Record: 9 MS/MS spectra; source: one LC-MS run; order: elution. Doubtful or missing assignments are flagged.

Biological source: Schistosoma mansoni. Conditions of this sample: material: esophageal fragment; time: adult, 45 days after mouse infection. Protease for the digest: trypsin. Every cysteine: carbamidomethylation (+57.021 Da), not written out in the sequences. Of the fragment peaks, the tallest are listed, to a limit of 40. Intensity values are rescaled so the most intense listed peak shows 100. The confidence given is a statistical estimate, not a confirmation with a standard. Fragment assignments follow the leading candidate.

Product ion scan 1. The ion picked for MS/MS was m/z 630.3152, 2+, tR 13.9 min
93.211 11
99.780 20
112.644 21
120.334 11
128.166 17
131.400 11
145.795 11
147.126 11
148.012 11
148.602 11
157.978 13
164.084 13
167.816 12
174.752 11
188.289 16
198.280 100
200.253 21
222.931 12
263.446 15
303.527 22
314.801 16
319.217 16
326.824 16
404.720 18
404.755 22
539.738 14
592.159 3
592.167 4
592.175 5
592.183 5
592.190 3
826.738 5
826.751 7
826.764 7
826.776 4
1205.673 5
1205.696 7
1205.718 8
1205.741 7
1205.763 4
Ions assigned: no ion series assigned
Peptide call: unidentified

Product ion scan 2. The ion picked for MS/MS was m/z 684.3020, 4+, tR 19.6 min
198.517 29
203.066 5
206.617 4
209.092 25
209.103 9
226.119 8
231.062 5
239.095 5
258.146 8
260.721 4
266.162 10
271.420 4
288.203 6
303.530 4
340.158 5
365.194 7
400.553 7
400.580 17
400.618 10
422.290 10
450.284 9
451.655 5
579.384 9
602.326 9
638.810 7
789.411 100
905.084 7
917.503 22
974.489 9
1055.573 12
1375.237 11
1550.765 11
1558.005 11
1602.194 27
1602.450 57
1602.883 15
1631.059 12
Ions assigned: no ion series assigned
Peptide call: no reliable match

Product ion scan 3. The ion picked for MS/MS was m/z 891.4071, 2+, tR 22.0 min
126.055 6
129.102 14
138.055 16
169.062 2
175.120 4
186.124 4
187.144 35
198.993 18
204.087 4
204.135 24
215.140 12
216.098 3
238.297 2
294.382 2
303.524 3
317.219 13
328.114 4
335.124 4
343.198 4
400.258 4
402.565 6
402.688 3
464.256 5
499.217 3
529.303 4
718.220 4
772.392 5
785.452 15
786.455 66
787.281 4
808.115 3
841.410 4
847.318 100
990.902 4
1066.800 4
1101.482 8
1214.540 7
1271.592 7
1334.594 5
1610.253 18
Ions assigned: {"y(1)+ +R": 175.120, "b(2)+ +TL": 215.140, "b(4)+ +GK": 400.258, "b(10)+": 1334.594, "a(2)+": 187.144}
Peptide call: TLGKCWNCQWLCR
Posterior probability: 40%
Lower-ranked matches: something unlisted - 60%

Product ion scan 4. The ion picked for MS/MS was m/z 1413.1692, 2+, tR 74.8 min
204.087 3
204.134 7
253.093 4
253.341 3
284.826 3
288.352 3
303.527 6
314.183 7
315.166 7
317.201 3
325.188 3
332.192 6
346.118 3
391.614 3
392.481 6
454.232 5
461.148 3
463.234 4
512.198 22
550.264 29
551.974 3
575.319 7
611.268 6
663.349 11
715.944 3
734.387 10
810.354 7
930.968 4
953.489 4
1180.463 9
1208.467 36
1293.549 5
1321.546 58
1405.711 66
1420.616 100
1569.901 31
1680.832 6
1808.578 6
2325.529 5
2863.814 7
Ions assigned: no ion series assigned
Peptide call: no peptide assigned

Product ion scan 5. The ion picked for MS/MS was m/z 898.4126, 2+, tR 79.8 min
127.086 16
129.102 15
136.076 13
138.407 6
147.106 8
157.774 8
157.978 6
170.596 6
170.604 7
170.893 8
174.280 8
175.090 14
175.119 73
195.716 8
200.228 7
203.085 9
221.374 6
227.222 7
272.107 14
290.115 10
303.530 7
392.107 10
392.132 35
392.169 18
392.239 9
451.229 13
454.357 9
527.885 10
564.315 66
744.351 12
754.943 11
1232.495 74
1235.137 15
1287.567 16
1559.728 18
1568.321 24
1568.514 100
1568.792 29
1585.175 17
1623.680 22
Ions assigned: no ion series assigned
Peptide call: unassigned

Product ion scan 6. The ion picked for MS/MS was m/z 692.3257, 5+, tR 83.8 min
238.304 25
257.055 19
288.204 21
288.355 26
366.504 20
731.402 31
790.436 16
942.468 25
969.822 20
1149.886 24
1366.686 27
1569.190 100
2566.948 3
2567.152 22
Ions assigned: no ion series assigned
Peptide call: none found

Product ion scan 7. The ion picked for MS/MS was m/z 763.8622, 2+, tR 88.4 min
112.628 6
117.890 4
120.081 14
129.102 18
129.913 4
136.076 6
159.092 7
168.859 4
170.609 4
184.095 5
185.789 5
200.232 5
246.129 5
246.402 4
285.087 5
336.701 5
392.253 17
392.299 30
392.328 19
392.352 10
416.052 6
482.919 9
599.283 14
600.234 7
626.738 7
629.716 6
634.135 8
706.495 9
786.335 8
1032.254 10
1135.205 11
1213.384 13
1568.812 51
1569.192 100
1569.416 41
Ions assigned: no ion series assigned
Peptide call: not identified

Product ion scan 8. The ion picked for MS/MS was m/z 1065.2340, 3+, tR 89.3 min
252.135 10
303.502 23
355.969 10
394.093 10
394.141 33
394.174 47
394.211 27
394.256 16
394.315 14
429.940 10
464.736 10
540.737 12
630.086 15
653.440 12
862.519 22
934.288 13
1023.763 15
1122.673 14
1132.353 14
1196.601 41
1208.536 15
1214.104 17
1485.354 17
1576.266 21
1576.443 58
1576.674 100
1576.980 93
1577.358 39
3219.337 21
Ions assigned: {"y(10)+": 1196.601, "b(8)+": 862.519, "b(10)+ +FL": 1122.673}
Peptide call: VARPLPVEFLLTNMPTAFPIEPFYTMAK
Posterior probability: 60%
Lower-ranked matches: something unlisted - 40%

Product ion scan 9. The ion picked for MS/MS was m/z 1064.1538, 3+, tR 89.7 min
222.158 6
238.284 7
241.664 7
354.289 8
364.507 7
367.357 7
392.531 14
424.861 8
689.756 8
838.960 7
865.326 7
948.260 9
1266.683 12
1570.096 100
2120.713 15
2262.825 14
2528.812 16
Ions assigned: no ion series assigned
Peptide call: no confident match